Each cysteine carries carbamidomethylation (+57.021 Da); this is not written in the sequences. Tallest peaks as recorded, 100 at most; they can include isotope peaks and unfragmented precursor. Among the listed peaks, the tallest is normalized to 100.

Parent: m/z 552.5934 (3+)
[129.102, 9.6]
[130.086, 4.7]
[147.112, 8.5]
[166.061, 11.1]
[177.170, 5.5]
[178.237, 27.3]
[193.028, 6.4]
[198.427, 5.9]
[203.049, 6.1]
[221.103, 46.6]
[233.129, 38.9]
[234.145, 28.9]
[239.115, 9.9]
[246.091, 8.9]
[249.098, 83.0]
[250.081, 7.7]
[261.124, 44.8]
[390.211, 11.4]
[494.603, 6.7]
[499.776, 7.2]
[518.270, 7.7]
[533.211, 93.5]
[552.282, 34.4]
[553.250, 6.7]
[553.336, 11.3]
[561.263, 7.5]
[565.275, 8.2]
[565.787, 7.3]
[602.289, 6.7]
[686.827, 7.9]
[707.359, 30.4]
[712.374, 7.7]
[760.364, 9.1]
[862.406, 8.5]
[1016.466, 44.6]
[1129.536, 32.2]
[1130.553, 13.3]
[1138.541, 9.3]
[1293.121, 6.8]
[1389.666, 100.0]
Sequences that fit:
1) EHPYLN(+0.98)GHSGETVSK (good)
Modifications: deamidation on N6
Chemical formula: C71H106N20O26
Error: -0.2 ppm
Explained intensity: 54%
Cleavages seen: 6 of 14
Stretches of unproven order: E1-H2, P3-Y4, N6-H8, S9-V13
Fragment assignments: 147.11: y1; 234.15: y2; 707.36: y7; 1016.47: y10; 1129.54: y11; 565.28: y11^2; 1389.67: y13; 129.10: y1-H2O; 130.09: y1-NH3; 686.83: y13-NH3^2; 249.10: b2-H2O; 239.12: a2; 233.13: internal-PY-CO; 261.12: internal-PY

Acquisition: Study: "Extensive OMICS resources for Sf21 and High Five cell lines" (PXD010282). Organisms in this study: Spodoptera frugiperda and Trichoplusia ni. Sample conditions: strain: High Five; material: cells; extract: tryptic peptides, high pH reversed-phase prefractionated; method: MaxQuant Andromeda peak list, HCD FTMS. Peptides were generated by digestion with trypsin. Fragment m/z values are singly charged equivalents where a charge could be assigned, and as recorded otherwise.